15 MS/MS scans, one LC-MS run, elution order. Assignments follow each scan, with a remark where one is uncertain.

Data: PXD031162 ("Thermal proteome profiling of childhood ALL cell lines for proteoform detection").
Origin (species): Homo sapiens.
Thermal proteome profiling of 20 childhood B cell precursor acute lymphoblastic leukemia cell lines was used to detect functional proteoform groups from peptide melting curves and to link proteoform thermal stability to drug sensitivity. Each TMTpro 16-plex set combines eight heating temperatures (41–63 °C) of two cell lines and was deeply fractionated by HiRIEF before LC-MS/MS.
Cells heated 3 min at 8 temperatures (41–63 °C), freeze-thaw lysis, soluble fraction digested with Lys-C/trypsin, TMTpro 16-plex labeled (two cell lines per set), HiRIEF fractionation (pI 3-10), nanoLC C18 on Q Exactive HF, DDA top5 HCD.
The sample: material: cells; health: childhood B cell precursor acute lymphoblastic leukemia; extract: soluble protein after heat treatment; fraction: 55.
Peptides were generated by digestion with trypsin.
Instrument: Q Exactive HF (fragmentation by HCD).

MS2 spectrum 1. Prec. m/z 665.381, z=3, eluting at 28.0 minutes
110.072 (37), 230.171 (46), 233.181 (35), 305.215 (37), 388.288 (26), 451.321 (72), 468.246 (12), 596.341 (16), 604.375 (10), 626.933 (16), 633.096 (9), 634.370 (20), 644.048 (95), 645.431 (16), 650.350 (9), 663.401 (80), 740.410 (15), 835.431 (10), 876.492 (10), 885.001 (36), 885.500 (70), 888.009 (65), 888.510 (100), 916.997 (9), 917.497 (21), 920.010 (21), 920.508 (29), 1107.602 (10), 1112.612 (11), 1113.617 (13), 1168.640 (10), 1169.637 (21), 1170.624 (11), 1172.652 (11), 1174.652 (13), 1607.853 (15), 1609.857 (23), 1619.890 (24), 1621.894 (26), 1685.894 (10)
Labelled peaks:
644.05: prec-64(3+)
663.40: y3
451.32: y1
305.22: whole tag
468.25: b1
835.43: b5-64
650.35: b3-64
Proposed peptides:
1. [TMTpro]-M[Dioxidation]M[Oxidation]VANK[TMTpro]PDK[TMTpro] [30%]
2. anything else [70%]

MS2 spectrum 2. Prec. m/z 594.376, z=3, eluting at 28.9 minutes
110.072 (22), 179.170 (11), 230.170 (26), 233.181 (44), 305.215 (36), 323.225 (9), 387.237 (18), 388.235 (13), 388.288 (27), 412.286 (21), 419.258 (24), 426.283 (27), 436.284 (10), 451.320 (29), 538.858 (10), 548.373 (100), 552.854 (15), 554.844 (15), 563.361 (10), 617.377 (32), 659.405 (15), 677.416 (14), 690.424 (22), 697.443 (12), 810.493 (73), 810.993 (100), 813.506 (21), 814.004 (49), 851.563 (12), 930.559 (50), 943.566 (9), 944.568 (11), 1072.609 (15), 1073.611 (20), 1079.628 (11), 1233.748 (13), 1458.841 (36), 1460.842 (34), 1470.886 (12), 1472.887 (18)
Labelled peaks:
548.37: y2
930.56: y6
305.22: whole tag
617.38: b6(2+)
451.32: y1
426.28: b2(2+)
419.26: b1
552.85: b5(2+)
659.41: y3-18
677.42: y3
1233.75: b6
851.56: b2
Proposed peptides:
1. [TMTpro]-NK[TMTpro]PGVEPK[TMTpro] [99%]
PTMs: a TMTpro tag on the N-terminus, a TMTpro tag on K2 and a TMTpro tag on K8
Chemical formula: C62[13C]21H140N14[15N]6O21
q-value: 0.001
Termini: one end was not made by the enzyme
Stretches of unproven order: P3-V5

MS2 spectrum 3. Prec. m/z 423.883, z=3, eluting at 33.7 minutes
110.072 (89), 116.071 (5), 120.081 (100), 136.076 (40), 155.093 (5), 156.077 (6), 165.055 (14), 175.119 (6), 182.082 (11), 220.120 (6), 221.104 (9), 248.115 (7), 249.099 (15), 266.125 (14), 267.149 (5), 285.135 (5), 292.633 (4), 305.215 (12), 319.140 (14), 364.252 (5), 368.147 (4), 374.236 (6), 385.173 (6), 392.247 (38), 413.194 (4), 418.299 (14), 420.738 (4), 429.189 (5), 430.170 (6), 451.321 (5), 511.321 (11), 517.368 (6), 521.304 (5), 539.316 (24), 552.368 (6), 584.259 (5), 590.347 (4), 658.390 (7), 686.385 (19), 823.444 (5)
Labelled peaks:
120.08: imm(F)
110.07: imm(H)
136.08: imm(Y)
392.25: b1
539.32: b2
686.39: b3
266.13: int(HQ)
319.14: y2
305.22: whole tag
182.08: y1
511.32: a2
658.39: a3
430.17: y3-17
521.30: b2-18
285.14: int(FH)
429.19: y3-18
364.25: a1
584.26: y4
823.44: b4
292.63: y4(2+)
413.19: int(FHQ)
Proposed peptides:
1. [TMTpro]-SFFHQHY [99%]
PTMs: a TMTpro tag on the N-terminus
Chemical formula: C55[13C]7H81N13[15N]2O14
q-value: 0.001
Termini: one end was not made by the enzyme
Stretches of unproven order: none

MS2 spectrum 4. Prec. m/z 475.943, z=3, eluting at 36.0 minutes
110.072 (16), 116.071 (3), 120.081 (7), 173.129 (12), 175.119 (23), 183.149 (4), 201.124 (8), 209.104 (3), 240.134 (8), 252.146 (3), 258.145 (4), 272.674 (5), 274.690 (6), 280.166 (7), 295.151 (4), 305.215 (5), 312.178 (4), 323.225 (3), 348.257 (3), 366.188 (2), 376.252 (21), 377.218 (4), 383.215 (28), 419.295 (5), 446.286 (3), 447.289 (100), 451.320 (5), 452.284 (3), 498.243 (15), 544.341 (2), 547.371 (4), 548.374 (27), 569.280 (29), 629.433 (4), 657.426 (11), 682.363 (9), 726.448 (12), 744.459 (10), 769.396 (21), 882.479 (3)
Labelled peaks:
447.29: b2
569.28: y5
383.22: y3
175.12: y1
376.25: b1
769.40: y7
110.07: imm(H)
498.24: y4
726.45: b5-18
173.13: int(LS-28)
657.43: b4
744.46: b5
682.36: y6
201.12: int(LS)
419.30: a2
305.22: whole tag
629.43: a4
312.18: y2
295.15: y2-17
209.10: int(AH)
348.26: a1
882.48: y8
366.19: y3-17
544.34: b3
Proposed peptides:
1. [TMTpro]-AAPLSLADAHR [99%]
PTMs: a TMTpro tag on the N-terminus
Chemical formula: C56[13C]7H105N17[15N]2O18
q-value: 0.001
Termini: one end was not made by the enzyme
Stretches of unproven order: none

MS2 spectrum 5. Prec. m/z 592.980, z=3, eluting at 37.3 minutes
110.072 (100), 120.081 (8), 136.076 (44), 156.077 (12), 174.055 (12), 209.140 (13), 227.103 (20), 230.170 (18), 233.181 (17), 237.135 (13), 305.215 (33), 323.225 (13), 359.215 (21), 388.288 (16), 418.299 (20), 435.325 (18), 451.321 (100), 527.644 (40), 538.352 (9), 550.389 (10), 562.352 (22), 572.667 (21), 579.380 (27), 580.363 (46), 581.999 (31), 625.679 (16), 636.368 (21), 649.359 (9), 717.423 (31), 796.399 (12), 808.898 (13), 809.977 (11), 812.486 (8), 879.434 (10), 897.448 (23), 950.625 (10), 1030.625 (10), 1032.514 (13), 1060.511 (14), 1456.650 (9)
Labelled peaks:
110.07: imm(H)
451.32: y1
580.36: y2
136.08: imm(Y)
305.22: whole tag
717.42: y3
897.45: b4
562.35: y2-18
359.22: y3(2+)
636.37: b2
418.30: b1
1060.51: b5
1032.51: a5
796.40: b3
879.43: b4-18
Proposed peptides:
1. [TMTpro]-LW[Dioxidation]C[Carbamidomethyl]TYHEK[TMTpro] [90%]
PTMs: a TMTpro tag on the N-terminus, dioxidation on W2, carbamidomethylation on C3 and a TMTpro tag on K8
Chemical formula: C68[13C]14H123N15[15N]4O22S
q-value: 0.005
Stretches of unproven order: none

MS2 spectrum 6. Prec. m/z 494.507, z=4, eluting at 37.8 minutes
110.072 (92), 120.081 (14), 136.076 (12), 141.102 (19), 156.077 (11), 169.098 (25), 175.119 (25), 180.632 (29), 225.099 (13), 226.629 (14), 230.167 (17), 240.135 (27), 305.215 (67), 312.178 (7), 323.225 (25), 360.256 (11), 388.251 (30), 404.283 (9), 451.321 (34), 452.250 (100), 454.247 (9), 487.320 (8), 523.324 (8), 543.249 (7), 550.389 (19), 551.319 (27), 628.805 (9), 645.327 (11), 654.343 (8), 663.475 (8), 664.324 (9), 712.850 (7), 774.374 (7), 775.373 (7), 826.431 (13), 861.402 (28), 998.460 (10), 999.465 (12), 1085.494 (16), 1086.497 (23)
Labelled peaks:
452.25: b1
110.07: imm(H)
305.22: whole tag
861.40: y6
551.32: b2
240.14: int(PAA)
169.10: int(PA)
175.12: y1
1086.50: y8 M+1
141.10: int(PA-28)
1085.49: y8
120.08: imm(F)
225.10: int(SH)
999.47: y7 M+1
645.33: y4
998.46: y7
523.32: a2
487.32: b2-64
775.37: y5 M+1
312.18: y2
774.37: y5
543.25: y8(2+)
Proposed peptides:
1. [TMTpro]-M[Oxidation]VPAAVSHSEFWHR at M+1 [99%]
PTMs: a TMTpro tag on the N-terminus and oxidation on M1
Chemical formula: C83[13C]7H133N23[15N]2O23S
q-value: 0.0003
Stretches of unproven order: P3-V6, F11-W12

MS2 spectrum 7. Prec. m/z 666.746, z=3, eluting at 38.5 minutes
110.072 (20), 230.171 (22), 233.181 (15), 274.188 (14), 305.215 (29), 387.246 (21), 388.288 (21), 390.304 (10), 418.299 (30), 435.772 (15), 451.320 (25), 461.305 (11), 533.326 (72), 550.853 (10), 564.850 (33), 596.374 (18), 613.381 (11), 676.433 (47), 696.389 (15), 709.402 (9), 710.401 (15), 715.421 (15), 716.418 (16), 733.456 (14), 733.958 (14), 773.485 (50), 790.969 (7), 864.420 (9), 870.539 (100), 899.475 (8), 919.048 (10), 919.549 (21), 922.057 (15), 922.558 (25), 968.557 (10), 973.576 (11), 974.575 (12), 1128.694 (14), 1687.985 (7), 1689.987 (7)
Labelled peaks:
870.54: y5
533.33: b2
773.49: y4
676.43: y3
564.85: b4(2+)
418.30: b1
305.22: whole tag
451.32: y1
387.25: y4(2+)
596.37: int(YK[TMTpro])
435.77: y5(2+)
696.39: b3
1128.69: b4
733.96: y7(2+) M+1
733.46: y7(2+)
613.38: b5(2+)
390.30: a1
790.97: y8(2+)
Proposed peptides:
1. [TMTpro]-LN[Deamidated]YK[TMTpro]PPPQK[TMTpro] [99%]
PTMs: a TMTpro tag on the N-terminus, deamidation on N2, a TMTpro tag on K4 and a TMTpro tag on K9
Chemical formula: C75[13C]21H155N15[15N]6O23
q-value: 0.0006
Stretches of unproven order: P7-Q8

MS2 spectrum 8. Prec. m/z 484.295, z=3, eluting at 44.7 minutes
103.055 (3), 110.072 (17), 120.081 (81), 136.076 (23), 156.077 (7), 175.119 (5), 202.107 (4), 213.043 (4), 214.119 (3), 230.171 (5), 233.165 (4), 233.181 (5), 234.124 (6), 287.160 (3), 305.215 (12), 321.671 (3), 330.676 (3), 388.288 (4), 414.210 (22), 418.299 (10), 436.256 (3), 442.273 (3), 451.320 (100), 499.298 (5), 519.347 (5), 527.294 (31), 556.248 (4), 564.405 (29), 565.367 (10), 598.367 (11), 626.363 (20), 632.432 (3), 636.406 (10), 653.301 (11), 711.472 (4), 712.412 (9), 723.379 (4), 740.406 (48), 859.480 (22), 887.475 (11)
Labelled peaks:
451.32: y1
120.08: imm(F)
740.41: b6
527.29: b4
564.41: y2
859.48: a7
414.21: b3
626.36: b5
305.22: whole tag
598.37: a5
887.48: b7
712.41: a6
499.30: a4
711.47: y3
723.38: b6-17
214.12: int(VN)
Proposed peptides:
1. RQELVNFLK[TMTpro] [99%]
PTMs: a TMTpro tag on K9
Chemical formula: C60[13C]7H112N16[15N]2O17
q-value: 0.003
Stretches of unproven order: R1-E3

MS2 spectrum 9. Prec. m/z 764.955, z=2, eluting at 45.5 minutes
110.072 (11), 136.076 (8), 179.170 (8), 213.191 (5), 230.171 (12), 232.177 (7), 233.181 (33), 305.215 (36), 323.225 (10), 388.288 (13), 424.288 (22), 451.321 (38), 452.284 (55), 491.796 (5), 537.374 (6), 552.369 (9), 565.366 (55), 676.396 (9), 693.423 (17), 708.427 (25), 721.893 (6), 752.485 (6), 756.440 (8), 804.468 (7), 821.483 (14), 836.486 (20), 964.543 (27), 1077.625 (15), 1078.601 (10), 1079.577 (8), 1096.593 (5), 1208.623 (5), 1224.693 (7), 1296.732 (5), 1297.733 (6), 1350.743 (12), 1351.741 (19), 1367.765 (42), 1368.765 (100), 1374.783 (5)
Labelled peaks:
452.28: b1
565.37: b2
451.32: y1
305.22: whole tag
964.54: b5
708.43: b3
424.29: a1
836.49: b4
693.42: y3
1077.63: y6
821.48: y4
676.40: y3-17
756.44: prec-17(2+)
537.37: a2
Proposed peptides:
1. [TMTpro]-FLE[Methyl]QQNK[TMTpro] [90%]
PTMs: a TMTpro tag on the N-terminus, methylation on E3 and a TMTpro tag on K7
Chemical formula: C57[13C]14H115N13[15N]4O19
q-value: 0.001
Stretches of unproven order: none

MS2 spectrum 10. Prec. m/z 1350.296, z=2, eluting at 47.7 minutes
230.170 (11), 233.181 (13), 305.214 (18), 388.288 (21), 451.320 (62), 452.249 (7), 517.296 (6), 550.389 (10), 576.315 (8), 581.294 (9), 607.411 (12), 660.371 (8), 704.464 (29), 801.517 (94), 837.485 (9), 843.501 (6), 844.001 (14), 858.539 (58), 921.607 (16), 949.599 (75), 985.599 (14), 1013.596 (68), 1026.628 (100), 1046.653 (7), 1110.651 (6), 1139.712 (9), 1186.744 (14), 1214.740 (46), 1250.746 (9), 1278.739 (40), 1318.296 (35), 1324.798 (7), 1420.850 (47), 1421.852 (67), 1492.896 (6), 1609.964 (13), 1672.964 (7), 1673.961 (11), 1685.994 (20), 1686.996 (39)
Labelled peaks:
1026.63: y8
801.52: y5
949.60: b3-64
1013.60: b3
1421.85: y12 M+1
451.32: y1
858.54: y6
1420.85: y12
1214.74: b6-64
1278.74: b6
1687.00: y15 M+1
704.46: y4
1685.99: y15
305.21: whole tag
844.00: y15(2+) M+1
985.60: a3
607.41: y3
1673.96: b10 M+1
550.39: y2
1250.75: a6
1139.71: y9
581.29: b2
1046.65: b4-64
1672.96: b10
452.25: b1
843.50: y15(2+)
1110.65: b4
517.30: b2-64
Proposed peptides:
1. [TMTpro]-M[Oxidation]EK[TMTpro]PPAPPSLPAGPPGVK[TMTpro] at M+1 [99%]
PTMs: a TMTpro tag on the N-terminus, oxidation on M1, a TMTpro tag on K3 and a TMTpro tag on K18
Chemical formula: C105[13C]21H207N23[15N]6O32S
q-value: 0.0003
Stretches of unproven order: P5-A6, P7-S9, P11-A12

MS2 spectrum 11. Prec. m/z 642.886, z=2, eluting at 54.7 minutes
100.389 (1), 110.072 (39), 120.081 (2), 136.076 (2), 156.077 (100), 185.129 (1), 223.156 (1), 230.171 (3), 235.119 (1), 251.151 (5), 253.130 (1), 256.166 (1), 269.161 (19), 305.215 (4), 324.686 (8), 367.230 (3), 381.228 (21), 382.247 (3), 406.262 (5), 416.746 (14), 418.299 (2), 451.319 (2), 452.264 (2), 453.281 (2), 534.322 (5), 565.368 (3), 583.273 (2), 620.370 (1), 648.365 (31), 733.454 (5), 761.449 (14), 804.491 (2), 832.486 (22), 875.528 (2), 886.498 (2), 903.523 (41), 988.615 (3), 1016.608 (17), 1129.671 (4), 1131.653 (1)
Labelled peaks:
156.08: y1
903.52: b6
110.07: imm(H)
648.37: b3
832.49: b5
269.16: y2
1016.61: b7
761.45: b4
251.15: y2-18
534.32: b2
733.45: a4
406.26: b1
305.22: whole tag
382.25: y3
988.62: a7
875.53: a6
886.50: b6-17
453.28: y4
804.49: a5
185.13: int(LA)
256.17: int(LAA)
620.37: a3
Proposed peptides:
1. [TMTpro]-TQNLAALLH [99%]
PTMs: a TMTpro tag on the N-terminus
Chemical formula: C51[13C]7H98N14[15N]2O16
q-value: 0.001
Termini: one end was not made by the enzyme
Stretches of unproven order: none

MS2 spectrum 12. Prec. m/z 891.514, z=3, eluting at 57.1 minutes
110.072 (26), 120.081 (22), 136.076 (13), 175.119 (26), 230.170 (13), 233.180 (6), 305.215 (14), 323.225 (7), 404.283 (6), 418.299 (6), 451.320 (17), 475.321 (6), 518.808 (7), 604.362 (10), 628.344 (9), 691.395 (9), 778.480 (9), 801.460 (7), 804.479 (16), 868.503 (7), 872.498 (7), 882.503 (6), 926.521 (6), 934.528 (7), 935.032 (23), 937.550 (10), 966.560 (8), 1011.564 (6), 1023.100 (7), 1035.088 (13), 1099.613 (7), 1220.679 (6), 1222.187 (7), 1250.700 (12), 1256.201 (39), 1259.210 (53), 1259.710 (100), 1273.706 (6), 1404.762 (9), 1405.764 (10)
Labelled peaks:
175.12: y1
935.03: y17(2+)
804.48: b5
305.22: whole tag
1035.09: y19(2+)
1405.76: y13
604.36: b3
937.55: y9
628.34: y6
691.40: b4
966.56: b15(2+)
1023.10: b16(2+)
868.50: b13(2+)
1099.61: y20(2+)
475.32: b2
926.52: y17-17(2+)
Proposed peptides:
1. [TMTpro]-GLESLPPLRPQ[Deamidated]QNPVLPVAGER [20%]
2. [TMTpro]-GLESLPPLRPQQ[Deamidated]NPVLPVAGER [20%]
3. [TMTpro]-GLESLPPLRPQQN[Deamidated]PVLPVAGER [20%]
4. anything else [40%]
The fragments leave the site open.

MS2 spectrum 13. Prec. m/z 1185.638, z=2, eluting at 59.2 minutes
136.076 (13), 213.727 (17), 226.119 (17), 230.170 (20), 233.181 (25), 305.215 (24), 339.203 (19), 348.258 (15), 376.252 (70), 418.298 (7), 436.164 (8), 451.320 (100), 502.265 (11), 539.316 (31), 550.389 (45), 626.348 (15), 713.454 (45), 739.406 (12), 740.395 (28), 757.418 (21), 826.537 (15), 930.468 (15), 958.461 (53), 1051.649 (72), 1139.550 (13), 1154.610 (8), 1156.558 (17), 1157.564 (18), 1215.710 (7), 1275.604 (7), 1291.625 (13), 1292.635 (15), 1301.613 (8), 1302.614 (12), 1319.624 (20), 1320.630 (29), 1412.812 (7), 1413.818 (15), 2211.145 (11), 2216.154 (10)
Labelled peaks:
451.32: y1
1051.65: y6
376.25: b1
958.46: b5
550.39: y2
713.45: y3
539.32: b2
1320.63: b8 M+1
740.40: b4
305.22: whole tag
1319.62: b8
339.20: int(PQL)
1157.56: b7 M+1
1156.56: b7
226.12: int(PQ)
826.54: y4
930.47: a5
348.26: a1
626.35: b3
1292.64: a8 M+1
136.08: imm(Y)
1291.63: a8
1302.61: b8-18 M+1
502.27: int(YPQL)
1301.61: b8-18
1412.81: y9
Proposed peptides:
1. [TMTpro]-AYSNW[Dioxidation]PTYPQLYVK[TMTpro] [90%]
PTMs: a TMTpro tag on the N-terminus, dioxidation on W5 and a TMTpro tag on K14
Chemical formula: C100[13C]14H166N20[15N]4O30
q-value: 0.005
Stretches of unproven order: P6-T7, P9-Q10

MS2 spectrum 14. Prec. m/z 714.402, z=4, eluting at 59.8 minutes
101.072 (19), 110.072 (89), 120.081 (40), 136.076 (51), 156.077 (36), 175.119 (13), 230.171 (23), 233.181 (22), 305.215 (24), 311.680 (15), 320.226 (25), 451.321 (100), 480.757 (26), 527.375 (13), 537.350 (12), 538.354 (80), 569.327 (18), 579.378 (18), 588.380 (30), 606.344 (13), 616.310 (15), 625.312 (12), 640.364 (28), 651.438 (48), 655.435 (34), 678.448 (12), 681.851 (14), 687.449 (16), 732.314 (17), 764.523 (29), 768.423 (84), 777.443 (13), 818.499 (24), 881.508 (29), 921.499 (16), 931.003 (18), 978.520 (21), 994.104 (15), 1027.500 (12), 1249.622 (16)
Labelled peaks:
451.32: y1
110.07: imm(H)
768.42: b4
136.08: imm(Y)
588.38: y2
881.51: b5
640.36: b3
305.22: whole tag
101.07: imm(Q)
569.33: b2
921.50: y14-18(2+)
687.45: y3
606.34: y8(2+)
Proposed peptides:
1. [TMTpro]-YTAQLLSGLDYLHSNSVVHK[TMTpro] at M+1 [90%]
PTMs: a TMTpro tag on the N-terminus and a TMTpro tag on K20
Chemical formula: C117[13C]14H207N29[15N]4O37
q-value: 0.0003
Stretches of unproven order: Y1-T2, L6-L12, H13-V17

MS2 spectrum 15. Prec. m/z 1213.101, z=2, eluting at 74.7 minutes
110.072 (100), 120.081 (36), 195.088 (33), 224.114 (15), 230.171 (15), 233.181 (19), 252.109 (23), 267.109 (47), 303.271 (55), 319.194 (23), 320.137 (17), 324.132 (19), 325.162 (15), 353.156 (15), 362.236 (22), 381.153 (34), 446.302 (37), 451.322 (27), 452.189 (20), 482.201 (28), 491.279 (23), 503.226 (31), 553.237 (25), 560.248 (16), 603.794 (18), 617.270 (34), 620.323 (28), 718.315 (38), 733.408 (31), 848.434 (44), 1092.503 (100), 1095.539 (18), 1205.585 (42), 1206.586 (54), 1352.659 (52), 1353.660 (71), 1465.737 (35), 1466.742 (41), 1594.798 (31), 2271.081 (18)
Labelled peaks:
1092.50: b7
110.07: imm(H)
1353.66: b9 M+1
1206.59: b8 M+1
1352.66: b9
267.11: int(HE)
848.43: b5
1205.59: b8
1466.74: b10 M+1
718.32: y7
120.08: imm(F)
1465.74: b10
617.27: y6
381.15: int(GGHE)
195.09: int(GH)
503.23: y4
733.41: b4
620.32: b3
491.28: b2
252.11: int(GGH)
362.24: b1
324.13: int(GHE)
560.25: y5
353.16: int(TGGH)
Proposed peptides:
1. [TMTpro]-GEELDEDLFLQLTGGHEAF at M+1 [98%]
PTMs: a TMTpro tag on the N-terminus
Chemical formula: C102[13C]7H163N23[15N]2O37
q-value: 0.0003
Stretches of unproven order: E6-D7, Q11-L12, H16-F19